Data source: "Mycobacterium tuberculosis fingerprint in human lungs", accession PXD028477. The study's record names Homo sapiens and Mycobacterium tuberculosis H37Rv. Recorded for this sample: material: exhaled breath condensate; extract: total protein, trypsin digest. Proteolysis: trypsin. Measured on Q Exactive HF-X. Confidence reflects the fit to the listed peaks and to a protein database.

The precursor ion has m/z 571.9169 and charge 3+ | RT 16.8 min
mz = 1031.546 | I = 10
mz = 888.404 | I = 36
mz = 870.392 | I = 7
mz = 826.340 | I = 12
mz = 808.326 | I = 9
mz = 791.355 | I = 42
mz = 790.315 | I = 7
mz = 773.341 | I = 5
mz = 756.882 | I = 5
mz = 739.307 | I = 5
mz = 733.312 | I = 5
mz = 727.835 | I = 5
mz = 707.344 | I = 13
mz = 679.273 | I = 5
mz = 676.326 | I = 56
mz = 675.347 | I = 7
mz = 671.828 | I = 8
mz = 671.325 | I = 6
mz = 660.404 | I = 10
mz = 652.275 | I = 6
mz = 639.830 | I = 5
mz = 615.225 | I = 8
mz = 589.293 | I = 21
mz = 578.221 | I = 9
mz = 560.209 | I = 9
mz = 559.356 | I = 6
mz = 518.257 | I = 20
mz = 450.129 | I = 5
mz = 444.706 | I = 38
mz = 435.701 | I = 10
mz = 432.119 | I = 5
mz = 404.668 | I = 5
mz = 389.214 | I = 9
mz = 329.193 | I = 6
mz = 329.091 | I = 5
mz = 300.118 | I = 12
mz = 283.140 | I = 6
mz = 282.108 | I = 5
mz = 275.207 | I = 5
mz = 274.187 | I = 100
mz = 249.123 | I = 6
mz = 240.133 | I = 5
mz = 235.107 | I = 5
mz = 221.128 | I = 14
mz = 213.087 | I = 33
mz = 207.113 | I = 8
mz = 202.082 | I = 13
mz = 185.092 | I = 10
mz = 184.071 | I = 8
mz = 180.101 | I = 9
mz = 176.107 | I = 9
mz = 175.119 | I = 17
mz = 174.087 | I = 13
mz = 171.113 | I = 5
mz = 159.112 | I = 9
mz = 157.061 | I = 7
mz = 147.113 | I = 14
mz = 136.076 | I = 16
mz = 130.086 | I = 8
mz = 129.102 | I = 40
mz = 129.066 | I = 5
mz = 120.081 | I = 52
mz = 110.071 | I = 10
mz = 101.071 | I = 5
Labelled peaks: y1+ +R = 175.119; y2+ +V = 274.187; y3+ +D = 389.214; y4+ +E = 518.257; y5+ +A = 589.293; y6+ +S = 676.326; y7+ +D = 791.355; y8+ +P = 888.404; y8++ = 444.706; y13++ = 733.312; b2+ +FT = 249.123; b5+ +KC[Carbamidomethyl]D = 652.275; b6+ +S = 739.307; b7+ +S = 826.340; y7-H2O+ = 773.341; y8-H2O+ = 870.392; y8-H2O++ = 435.701; b7-H2O+ = 808.326; b7-H2O++ = 404.668; a2+ = 221.128; int(SP) = 185.092; int(PD) = 213.087; int(SPD-H2O) = 282.108; int(SPD) = 300.118; int(C[Carbamidomethyl]DSS) = 450.129; int(PDSAED) = 615.225; immonium F = 120.081
Interpretation: FTKC[Carbamidomethyl]DSSPDSAEDVR
Match confidence: secure
Modified residues: carbamidomethylation on C4 | Elemental formula: C69H108N20O29S | Calculated mass: 1712.7312 Da | Precursor error: -1.3 ppm | Intensity explained: 63% | Bond coverage: 11 of 14 | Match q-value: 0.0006 | Protein: Alpha-2-HS-glycoprotein (AHSG, P12763) | Position in protein: 129-143 | Neutral mass: 1712.729 Da | Order not shown by the fragments: F1-T2, K3-D5